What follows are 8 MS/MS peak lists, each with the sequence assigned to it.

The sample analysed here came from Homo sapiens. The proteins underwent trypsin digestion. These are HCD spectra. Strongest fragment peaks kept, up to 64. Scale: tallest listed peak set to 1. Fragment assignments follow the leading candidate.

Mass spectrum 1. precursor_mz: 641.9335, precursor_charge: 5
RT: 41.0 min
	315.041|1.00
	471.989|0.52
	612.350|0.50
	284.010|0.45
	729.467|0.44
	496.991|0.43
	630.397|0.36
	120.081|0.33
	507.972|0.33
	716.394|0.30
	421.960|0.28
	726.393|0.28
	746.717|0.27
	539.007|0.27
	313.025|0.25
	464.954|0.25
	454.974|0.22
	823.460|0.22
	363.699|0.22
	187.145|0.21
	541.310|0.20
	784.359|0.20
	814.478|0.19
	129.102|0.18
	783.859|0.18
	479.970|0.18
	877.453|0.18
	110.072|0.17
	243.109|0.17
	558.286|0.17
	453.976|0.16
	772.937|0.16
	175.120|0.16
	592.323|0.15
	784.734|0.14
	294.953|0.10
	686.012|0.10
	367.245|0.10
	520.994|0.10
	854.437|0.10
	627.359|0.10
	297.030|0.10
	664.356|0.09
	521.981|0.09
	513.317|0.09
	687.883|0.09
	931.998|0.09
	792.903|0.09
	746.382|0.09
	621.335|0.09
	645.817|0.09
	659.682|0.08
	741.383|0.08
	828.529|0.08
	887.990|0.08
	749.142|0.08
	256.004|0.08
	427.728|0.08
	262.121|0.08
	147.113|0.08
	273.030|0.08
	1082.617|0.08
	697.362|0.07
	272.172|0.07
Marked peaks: [(175.120, "y1"), (630.397, "y5"), (729.467, "y6"), (828.529, "y7"), (687.883, "y12^2"), (716.394, "y13^2"), (772.937, "y14^2"), (823.460, "y15^2"), (887.990, "y16^2"), (592.323, "y16^3"), (621.335, "y17^3"), (697.362, "y19^3"), (746.382, "y20^3"), (367.245, "b3"), (541.310, "b5"), (612.350, "b6"), (726.393, "b7"), (363.699, "b7^2"), (854.437, "b8"), (427.728, "b8^2"), (558.286, "b10^2"), (513.317, "a5"), (110.072, "imm H"), (120.081, "imm F"), (746.717, "y20^3+i")]
Candidates, best first: {"RPLSSANQNFNNSETLGHQGSHVVTLQLR via the M+1 peak": "85%", "something unlisted": "15%"}
Matched intensity: 39%; Source protein: Copper-transporting ATPase 2 (ATP7B, P35670); Species: Homo sapiens; Precursor neutral mass: 3204.631 Da (M+1 peak); Residues the ladder does not order: R1-L3, H18-H22, T25-L28

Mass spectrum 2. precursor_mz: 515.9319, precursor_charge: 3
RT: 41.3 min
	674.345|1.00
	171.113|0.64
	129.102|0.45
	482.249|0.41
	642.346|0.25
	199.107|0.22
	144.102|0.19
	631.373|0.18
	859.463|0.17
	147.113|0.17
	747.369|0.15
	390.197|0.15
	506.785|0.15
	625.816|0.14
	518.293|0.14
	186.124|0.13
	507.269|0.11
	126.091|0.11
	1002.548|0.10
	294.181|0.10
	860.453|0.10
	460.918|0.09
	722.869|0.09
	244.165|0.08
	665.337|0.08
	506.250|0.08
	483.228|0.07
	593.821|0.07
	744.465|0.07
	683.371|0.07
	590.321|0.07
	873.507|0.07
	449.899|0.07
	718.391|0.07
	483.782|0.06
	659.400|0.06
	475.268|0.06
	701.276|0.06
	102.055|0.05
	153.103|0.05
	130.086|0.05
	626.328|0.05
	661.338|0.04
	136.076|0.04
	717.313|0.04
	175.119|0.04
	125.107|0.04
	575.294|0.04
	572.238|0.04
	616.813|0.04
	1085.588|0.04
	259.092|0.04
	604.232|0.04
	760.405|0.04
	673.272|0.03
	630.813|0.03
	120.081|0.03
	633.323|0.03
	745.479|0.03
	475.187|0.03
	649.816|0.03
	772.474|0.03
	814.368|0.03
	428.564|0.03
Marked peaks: [(147.113, "y1"), (390.197, "y3"), (518.293, "y4"), (631.373, "y5"), (744.465, "y6"), (873.507, "y7"), (1002.548, "y8"), (575.294, "y9^2"), (625.816, "y10^2"), (674.345, "y11^2"), (449.899, "y11^3"), (722.869, "y12^2"), (482.249, "y12^3"), (199.107, "b2"), (129.102, "y1-18"), (130.086, "y1-17"), (1085.588, "y9-64"), (593.821, "y10-64^2"), (616.813, "y10-18^2"), (642.346, "y11-64^2"), (665.337, "y11-18^2"), (171.113, "a2"), (259.092, "int. EE"), (475.187, "int. PTM[Oxidation]E"), (572.238, "int. PPTM[Oxidation]E"), (604.232, "int. PTM[Oxidation]EE"), (701.276, "int. PPTM[Oxidation]EE"), (717.313, "int. PTM[Oxidation]EEI"), (102.055, "imm E")]
Candidates, best first: {"TPPTM[Oxidation]EEILKNEK": "99%"}
Matched intensity: 66%; Source protein: NADH dehydrogenase [ubiquinone] 1 alpha subcomplex assembly factor 2 (NDUFAF2, Q8N183); Species: Homo sapiens; Precursor neutral mass: 1544.774 Da; Residues the ladder does not order: N11-E12

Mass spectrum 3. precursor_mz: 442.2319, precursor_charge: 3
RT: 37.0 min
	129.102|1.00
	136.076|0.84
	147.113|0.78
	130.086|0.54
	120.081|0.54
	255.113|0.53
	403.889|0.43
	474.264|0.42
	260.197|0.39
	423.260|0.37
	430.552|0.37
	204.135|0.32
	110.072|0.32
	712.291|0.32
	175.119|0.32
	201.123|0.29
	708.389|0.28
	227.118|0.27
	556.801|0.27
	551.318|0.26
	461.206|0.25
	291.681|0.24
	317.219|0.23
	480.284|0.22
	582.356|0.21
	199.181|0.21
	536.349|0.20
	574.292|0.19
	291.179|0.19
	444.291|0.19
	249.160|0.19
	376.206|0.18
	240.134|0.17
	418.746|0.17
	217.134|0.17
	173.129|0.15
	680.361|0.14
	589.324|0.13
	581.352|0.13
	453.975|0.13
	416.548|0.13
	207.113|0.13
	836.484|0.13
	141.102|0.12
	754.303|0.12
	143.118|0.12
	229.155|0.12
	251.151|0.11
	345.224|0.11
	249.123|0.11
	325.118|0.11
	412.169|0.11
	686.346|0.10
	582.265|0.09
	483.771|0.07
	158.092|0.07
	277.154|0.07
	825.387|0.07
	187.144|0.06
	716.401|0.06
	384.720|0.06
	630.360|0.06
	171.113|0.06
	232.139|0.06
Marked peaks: [(147.113, "y1"), (260.197, "y2"), (423.260, "y3"), (536.349, "y4"), (708.389, "y6"), (836.484, "y7"), (418.746, "y7^2"), (556.801, "y9^2"), (403.889, "y10^3"), (129.102, "y1-18"), (130.086, "y1-17"), (474.264, "y8-18^2"), (120.081, "imm F"), (136.076, "imm Y")]
Candidates, best first: {"N[Deamidated]PFEKGDLYIK": "98%"}
Matched intensity: 43%; Source protein: DnaJ homolog subfamily A member 2 (DNAJA2, O60884); Species: Homo sapiens; Precursor neutral mass: 1323.674 Da; Residues the ladder does not order: F3-E4, G6-D7

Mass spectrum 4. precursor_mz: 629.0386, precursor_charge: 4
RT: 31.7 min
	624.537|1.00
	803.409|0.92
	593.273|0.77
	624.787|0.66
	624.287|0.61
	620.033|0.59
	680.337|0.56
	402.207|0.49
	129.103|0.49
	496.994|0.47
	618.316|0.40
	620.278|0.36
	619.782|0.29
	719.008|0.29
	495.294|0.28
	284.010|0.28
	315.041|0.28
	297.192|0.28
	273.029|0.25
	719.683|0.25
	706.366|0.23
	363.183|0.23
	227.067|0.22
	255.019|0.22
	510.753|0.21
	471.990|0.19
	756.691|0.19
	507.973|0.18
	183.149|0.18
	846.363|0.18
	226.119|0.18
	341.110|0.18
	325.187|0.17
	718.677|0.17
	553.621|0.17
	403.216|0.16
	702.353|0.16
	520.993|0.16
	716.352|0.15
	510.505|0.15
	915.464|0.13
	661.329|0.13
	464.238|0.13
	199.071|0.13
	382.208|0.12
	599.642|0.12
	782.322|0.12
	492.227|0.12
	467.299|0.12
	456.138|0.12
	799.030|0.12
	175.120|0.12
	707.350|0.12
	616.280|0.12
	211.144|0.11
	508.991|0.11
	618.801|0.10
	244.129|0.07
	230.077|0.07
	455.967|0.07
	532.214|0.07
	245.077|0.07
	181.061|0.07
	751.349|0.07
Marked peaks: [(175.120, "y1"), (363.183, "y3"), (492.227, "y4"), (593.273, "y5"), (706.366, "y6"), (803.409, "y7"), (402.207, "y7^2"), (716.352, "y13^2"), (553.621, "y15^3"), (618.316, "y17^3"), (661.329, "y18^3"), (680.337, "y19^3"), (718.677, "y20^3"), (756.691, "y21^3"), (245.077, "b2"), (707.350, "y13-18^2"), (227.067, "b2-18"), (341.110, "b3-18"), (456.138, "b4-18"), (532.214, "b10-18^2"), (782.322, "b15-18^2"), (846.363, "b16-18^2"), (624.287, "parent-18^4"), (624.537, "parent-17^4"), (183.149, "int. PL-28"), (211.144, "int. PL"), (226.119, "int. PQ"), (230.077, "int. DN"), (624.787, "parent-17^4+i"), (719.008, "y20^3+i")]
Candidates, best first: {"EDNDGEGHARPQSGMKPLTEGMR via the M+1 peak": "90%"}
Matched intensity: 56%; Source protein: Diphthine methyltransferase (DPH7, Q9BTV6); Species: Homo sapiens; Precursor neutral mass: 2512.125 Da (M+1 peak); Residues the ladder does not order: E1-D2, G7-H8, A9-R10, P11-K16, G21-M22

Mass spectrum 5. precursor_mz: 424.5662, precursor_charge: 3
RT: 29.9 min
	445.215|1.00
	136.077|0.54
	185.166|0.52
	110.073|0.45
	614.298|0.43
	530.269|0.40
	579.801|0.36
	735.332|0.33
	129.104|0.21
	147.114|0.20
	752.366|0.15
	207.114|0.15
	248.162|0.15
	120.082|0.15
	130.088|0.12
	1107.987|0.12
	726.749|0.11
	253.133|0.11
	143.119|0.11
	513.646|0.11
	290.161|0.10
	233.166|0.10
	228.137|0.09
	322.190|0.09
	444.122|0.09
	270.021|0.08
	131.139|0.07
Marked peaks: [(147.114, "y1"), (248.162, "y2"), (752.366, "y7"), (445.215, "y8^2"), (530.269, "y10^2"), (579.801, "y11^2"), (129.104, "y1-18"), (130.088, "y1-17"), (735.332, "y7-17"), (185.166, "a2"), (110.073, "imm H"), (120.082, "imm F")]
Candidates, best first: {"LVGIHQN[Deamidated]GGFTK": "90%", "LVGIHQ[Deamidated]NGGFTK": "5%"}
Matched intensity: 64%; Source protein: Protein wntless homolog (WLS, Q5T9L3); Species: Homo sapiens; Precursor neutral mass: 1270.677 Da; Residues the ladder does not order: G3-I4, Q6-F10

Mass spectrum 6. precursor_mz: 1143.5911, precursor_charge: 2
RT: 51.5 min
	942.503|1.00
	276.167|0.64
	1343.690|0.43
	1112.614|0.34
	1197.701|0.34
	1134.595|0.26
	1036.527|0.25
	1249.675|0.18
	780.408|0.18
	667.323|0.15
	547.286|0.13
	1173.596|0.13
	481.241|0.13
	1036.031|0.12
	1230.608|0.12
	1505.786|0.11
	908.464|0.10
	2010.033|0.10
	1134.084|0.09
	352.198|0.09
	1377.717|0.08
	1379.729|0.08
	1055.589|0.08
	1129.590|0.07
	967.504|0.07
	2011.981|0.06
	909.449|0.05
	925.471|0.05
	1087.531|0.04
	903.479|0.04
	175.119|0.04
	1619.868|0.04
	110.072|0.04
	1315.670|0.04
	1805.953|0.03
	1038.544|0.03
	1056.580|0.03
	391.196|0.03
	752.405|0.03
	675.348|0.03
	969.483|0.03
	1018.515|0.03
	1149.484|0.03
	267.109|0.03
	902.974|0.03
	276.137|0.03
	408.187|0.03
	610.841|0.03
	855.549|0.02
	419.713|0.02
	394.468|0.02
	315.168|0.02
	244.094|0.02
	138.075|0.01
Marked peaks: [(175.119, "y1"), (276.167, "y2"), (391.196, "y3"), (547.286, "y5"), (675.348, "y6"), (942.503, "y9"), (1055.589, "y10"), (1112.614, "y11"), (1249.675, "y12"), (1377.717, "y13"), (1505.786, "y14"), (902.974, "y16^2"), (967.504, "y17^2"), (1036.031, "y18^2"), (352.198, "b3"), (481.241, "b4"), (667.323, "b5"), (780.408, "b6"), (908.464, "b7"), (1036.527, "b8"), (1173.596, "b9"), (1230.608, "b10"), (1343.690, "b11"), (2010.033, "b18"), (925.471, "y9-17"), (1018.515, "b8-18"), (1134.084, "parent-18^2"), (1134.595, "parent-17^2"), (267.109, "int. HE"), (110.072, "imm H"), (903.479, "y16^2+i")]
Candidates, best first: {"TLHEWLQQHGIPGLQGVDTR via the M+1 peak": "90%"}
Matched intensity: 82%; Source protein: Multifunctional protein CAD (CAD, P27708); Species: Homo sapiens; Precursor neutral mass: 2285.168 Da (M+1 peak); Residues the ladder does not order: T1-L2, P12-L14, G16-V17

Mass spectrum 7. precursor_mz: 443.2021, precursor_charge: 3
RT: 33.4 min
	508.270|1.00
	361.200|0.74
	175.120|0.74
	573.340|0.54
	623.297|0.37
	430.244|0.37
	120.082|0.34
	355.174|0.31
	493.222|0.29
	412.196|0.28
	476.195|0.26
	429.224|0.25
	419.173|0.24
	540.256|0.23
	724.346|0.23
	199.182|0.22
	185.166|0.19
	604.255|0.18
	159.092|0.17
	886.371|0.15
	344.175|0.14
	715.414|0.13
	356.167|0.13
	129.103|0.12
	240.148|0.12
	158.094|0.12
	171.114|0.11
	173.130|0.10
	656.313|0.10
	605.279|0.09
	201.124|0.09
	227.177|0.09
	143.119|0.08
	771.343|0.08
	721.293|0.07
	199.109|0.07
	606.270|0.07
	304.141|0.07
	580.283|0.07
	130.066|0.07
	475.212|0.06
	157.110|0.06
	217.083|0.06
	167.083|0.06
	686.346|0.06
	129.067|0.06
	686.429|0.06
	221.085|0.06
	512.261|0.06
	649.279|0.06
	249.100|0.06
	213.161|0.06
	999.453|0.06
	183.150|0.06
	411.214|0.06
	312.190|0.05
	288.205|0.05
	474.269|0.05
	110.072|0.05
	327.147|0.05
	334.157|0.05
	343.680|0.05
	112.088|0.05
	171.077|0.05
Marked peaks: [(175.120, "y1"), (361.200, "y2"), (508.270, "y3"), (623.297, "y4"), (724.346, "y5"), (419.173, "b3"), (476.195, "b4"), (604.255, "b5"), (157.110, "y1-18"), (158.094, "y1-17"), (344.175, "y2-17"), (606.270, "y4-17"), (240.148, "b2-64"), (355.174, "b3-64"), (412.196, "b4-64"), (540.256, "b5-64"), (217.083, "int. TD"), (334.157, "int. FW"), (112.088, "imm R-17"), (120.082, "imm F"), (159.092, "imm W")]
Candidates, best first: {"RM[Oxidation]DGQTDFWR": "99%"}
Matched intensity: 56%; Source protein: Tenascin-X (TNXB, P22105); Species: Homo sapiens; Precursor neutral mass: 1326.584 Da; Residues the ladder does not order: R1-D3

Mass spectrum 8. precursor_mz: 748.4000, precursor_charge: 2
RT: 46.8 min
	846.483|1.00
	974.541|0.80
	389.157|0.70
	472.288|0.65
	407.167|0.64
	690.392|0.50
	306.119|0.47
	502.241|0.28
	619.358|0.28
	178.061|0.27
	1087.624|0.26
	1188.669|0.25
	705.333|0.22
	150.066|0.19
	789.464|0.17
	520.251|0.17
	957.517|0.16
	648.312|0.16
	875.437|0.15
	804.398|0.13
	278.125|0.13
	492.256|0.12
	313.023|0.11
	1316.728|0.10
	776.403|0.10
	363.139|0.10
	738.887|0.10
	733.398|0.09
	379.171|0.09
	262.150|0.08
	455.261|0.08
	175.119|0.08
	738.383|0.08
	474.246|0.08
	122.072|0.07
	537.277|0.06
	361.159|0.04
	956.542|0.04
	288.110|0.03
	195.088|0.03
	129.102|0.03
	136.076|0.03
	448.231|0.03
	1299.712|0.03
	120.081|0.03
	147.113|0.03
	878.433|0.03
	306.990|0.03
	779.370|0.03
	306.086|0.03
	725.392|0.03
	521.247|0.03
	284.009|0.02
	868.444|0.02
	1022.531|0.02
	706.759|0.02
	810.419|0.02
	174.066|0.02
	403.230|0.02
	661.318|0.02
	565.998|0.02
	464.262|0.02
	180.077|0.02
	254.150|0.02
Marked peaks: [(175.119, "y1"), (262.150, "y2"), (472.288, "y4"), (619.358, "y5"), (690.392, "y6"), (789.464, "y7"), (846.483, "y8"), (974.541, "y9"), (1087.624, "y10"), (1188.669, "y11"), (1316.728, "y12"), (180.077, "b1"), (455.261, "y4-17"), (957.517, "y9-17"), (1299.712, "y12-17"), (120.081, "imm F")]
Candidates, best first: {"[Acetyl]-HQTLQGVAFPISR": "90%"}
Matched intensity: 47%; Source protein: Twinfilin-1 (TWF1, Q12792); Species: Homo sapiens; Precursor neutral mass: 1494.785 Da; Residues the ladder does not order: P10-I11